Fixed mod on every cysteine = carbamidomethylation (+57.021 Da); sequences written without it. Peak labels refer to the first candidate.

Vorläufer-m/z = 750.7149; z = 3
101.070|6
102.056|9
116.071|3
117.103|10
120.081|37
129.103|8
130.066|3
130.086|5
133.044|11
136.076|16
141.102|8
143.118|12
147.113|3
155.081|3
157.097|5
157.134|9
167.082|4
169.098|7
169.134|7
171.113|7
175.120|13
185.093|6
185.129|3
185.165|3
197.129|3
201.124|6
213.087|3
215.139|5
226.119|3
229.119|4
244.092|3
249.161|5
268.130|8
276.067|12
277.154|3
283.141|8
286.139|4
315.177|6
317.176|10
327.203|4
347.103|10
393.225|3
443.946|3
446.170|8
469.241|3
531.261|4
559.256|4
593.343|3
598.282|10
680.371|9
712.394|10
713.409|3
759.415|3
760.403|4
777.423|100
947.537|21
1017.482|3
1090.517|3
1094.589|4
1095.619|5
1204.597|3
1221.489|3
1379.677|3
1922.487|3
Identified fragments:
m/z 102.056: imm. E
m/z 120.081: imm. F
m/z 133.044: imm. C(cam)
m/z 143.118: a2
m/z 157.097: int. PS-28
m/z 167.082: int. PS-18
m/z 171.113: b2
m/z 175.120: y1
m/z 185.093: int. PS
m/z 201.124: int. TV
m/z 229.119: int. DI
m/z 244.092: int. NE
m/z 268.130: int. PST-18
m/z 276.067: int. CD
m/z 286.139: int. PST
m/z 347.103: int. ACD
m/z 393.225: y3
m/z 446.170: b4
m/z 469.241: int. PSGLN
m/z 531.261: a5
m/z 559.256: b5
m/z 593.343: y5
m/z 598.282: int. PSGLNE
m/z 680.371: y6
m/z 759.415: y7-18
m/z 760.403: y7-17
m/z 777.423: y7
m/z 947.537: y9
m/z 1094.589: y10
Assignment: VACDIPSGLNEFGIPSTVAFR - very high, 98%
Explained intensity: 65% | Cleavages seen: 10 of 20 | Order not shown by the fragments: V1-A2, C3-D4, P6-E11, G13-I14, T17-V18, A19-F20

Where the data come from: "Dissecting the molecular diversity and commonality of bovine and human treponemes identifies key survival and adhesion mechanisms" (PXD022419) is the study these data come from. The peptides result from digestion with trypsin. Measured on Q Exactive.